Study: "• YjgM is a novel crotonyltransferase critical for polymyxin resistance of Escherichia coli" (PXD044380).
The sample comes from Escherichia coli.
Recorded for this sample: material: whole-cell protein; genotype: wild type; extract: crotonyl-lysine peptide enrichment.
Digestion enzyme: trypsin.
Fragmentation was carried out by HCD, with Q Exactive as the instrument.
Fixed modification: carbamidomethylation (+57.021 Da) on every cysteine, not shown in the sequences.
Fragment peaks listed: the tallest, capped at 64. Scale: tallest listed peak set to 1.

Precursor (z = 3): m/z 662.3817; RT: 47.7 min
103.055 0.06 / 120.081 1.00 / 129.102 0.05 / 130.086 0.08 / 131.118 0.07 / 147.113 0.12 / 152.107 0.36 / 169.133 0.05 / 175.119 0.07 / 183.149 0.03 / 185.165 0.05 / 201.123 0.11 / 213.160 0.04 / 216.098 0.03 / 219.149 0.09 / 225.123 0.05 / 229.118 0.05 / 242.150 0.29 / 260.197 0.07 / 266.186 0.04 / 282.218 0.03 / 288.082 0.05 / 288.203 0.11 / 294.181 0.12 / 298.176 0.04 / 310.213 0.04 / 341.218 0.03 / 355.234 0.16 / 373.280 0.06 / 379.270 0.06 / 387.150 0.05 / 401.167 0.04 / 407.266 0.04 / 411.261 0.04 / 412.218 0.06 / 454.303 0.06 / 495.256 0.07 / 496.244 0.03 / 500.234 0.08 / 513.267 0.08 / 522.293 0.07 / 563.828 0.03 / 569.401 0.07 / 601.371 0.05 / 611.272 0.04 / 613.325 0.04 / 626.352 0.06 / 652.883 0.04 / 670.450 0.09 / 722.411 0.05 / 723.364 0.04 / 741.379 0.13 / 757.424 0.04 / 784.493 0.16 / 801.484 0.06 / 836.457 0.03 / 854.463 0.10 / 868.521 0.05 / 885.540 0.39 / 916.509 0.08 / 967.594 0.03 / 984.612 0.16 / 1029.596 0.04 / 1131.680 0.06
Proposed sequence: IQLVGDDLFVTNTK[Crotonyl]ILK
Assignment confidence: 99%
Modifications: crotonylation on K14 | Elemental formula: C92H153N21O27 | Calculated monoisotopic mass: 1984.1245 Da | Precursor mass error: -0.6 ppm | Share of listed intensity explained: 69% | Bonds covered: 14 of 16 | From protein: Enolase (eno, P0A6Q1) | Residues: 312-328 | Organism: Escherichia coli
Fragment annotation:
* 120.081 = imm F
* 129.102 = y1-H2O+
* 130.086 = y1-NH3+
* 147.113 = y1+
* 185.165 = internal LV-CO
* 201.123 = internal VT
* 213.160 = internal LV
* 216.098 = internal TN
* 225.123 = b2-NH3+
* 229.118 = internal DL
* 242.150 = b2+
* 260.197 = y2+
* 282.218 = internal K[Crotonyl]I-CO
* 288.082 = internal GDD
* 298.176 = internal TK[Crotonyl]
* 310.213 = internal K[Crotonyl]I
* 341.218 = internal QLV
* 355.234 = b3+
* 373.280 = y3+
* 387.150 = internal VGDD
* 401.167 = internal GDDL
* 411.261 = internal TK[Crotonyl]I
* 412.218 = internal NTK[Crotonyl]
* 454.303 = b4+
* 513.267 = internal TNTK[Crotonyl]
* 569.401 = y4+
* 626.352 = b6+
* 670.450 = y5+
* 723.364 = b7-H2O+
* 741.379 = b7+
* 757.424 = y13-H2O++
* 784.493 = y6+
* 836.457 = b8-H2O+
* 854.463 = b8+
* 868.521 = y7-NH3+
* 885.540 = y7+
* 984.612 = y8+
* 1131.680 = y9+